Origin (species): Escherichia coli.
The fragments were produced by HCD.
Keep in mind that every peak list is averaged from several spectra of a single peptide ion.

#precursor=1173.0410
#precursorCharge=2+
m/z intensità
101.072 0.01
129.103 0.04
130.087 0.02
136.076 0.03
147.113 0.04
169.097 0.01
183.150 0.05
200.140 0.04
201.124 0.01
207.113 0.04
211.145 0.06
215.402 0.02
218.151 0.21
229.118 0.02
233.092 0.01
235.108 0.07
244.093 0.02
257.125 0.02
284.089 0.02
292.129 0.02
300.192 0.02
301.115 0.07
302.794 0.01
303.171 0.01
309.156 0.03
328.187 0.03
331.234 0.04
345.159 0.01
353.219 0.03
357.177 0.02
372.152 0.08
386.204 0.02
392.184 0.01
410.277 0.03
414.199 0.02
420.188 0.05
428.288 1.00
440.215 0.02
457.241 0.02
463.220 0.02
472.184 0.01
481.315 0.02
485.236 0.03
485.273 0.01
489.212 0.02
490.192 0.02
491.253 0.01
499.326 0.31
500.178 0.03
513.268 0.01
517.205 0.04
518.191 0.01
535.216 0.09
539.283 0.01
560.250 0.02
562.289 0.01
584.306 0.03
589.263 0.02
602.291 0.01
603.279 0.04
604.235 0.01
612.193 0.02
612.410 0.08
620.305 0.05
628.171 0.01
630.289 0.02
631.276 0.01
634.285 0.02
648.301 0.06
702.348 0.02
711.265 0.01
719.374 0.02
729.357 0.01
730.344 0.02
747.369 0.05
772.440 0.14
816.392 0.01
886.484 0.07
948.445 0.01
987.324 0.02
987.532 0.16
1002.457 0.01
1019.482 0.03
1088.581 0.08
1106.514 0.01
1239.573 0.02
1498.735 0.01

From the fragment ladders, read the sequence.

The precursor has m/z 1173.0410 and charge 2+, which gives a neutral mass of 2344.067 Da.

The y-ion series, read from the C-terminus, with a start of 19.018 (water plus a proton):
y1 147.113: +128.095 = K
y2 218.151: +71.038 = A
y3 331.234: +113.083 = L/I
y4 428.288: +97.054 = P
y5 499.326: +71.038 = A
y6 612.410: +113.084 = L/I
y ion 772.440: +160.030 = tentatively C + G, order unknown
y ion 886.484: +114.044 = N
y ion 987.532: +101.048 = T
y ion 1088.581: +101.049 = T
y ion 1239.573: +150.992 = C(+47.98)
The gap from the last y ion to the whole peptide (MH+) is 1105.50, which corresponds to residues left unassigned

b ions: N-terminus first, starting mass one proton (1.007):
b2 235.108: +234.101 = tentatively A + Y, or F + S, or H + P, order unknown
b3 292.129: +57.021 = G
b4 420.188: +128.059 = Q
b5 535.216: +115.028 = D
b6 648.301: +113.085 = L/I
b7 747.369: +99.068 = V
b9 948.445: +201.076 = tentatively N + S, order unknown
b10 1019.482: +71.037 = A
b11 1106.514: +87.032 = S

These steps get as far as <gap 234.101>GQDLV<gap 201.076>ASC[Trioxidation]TTN<gap 160.030>LAPLAK, leaving the gaps open. Read L as L or I.

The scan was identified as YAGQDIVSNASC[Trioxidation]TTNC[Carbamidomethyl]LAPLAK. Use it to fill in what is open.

YA weighs 234.100, for the gap of 234.101.
SN weighs 201.075, for the gap of 201.076.
C[Carbamidomethyl] weighs 160.031, for the gap of 160.030.
Total: 2344.068 Da calculated, 2344.067 Da from the precursor.

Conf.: high
Annotation: 147.113 -> y1; 218.151 -> y2; 331.234 -> y3; 428.288 -> y4; 499.326 -> y5; 612.410 -> y6; 772.440 -> y7; 886.484 -> y8; 987.532 -> y9; 1088.581 -> y10; 1239.573 -> y11; 235.108 -> b2; 292.129 -> b3; 420.188 -> b4; 535.216 -> b5; 648.301 -> b6; 747.369 -> b7; 948.445 -> b9; 1019.482 -> b10; 1106.514 -> b11; 129.103 -> y1-H2O; 130.087 -> y1-NH3; 200.140 -> y2-H2O; 201.124 -> y2-NH3; 410.277 -> y4-H2O; 517.205 -> b5-H2O; 518.191 -> b5-NH3; 630.289 -> b6-H2O; 631.276 -> b6-NH3; 729.357 -> b7-H2O; 730.344 -> b7-NH3; 816.392 -> b8-H2O; 1002.457 -> b10-NH3; 207.113 -> a2; 620.305 -> a6; 719.374 -> a7; 169.097 -> int AP; 183.150 -> int PL-CO; 211.145 -> int PL; 229.118 -> int DI; 244.093 -> int QD; 257.125 -> int AGQ; 300.192 -> int IVS; 301.115 -> int GQD; 328.187 -> int DIV; 345.159 -> int C[Carbamidomethyl]LA; 353.219 -> int APLA; 357.177 -> int QDI; 372.152 -> int AGQD; 414.199 -> int GQDI; 489.212 -> int TNC[Carbamidomethyl]L; 101.072 -> Imm-Q; 136.076 -> Imm-Y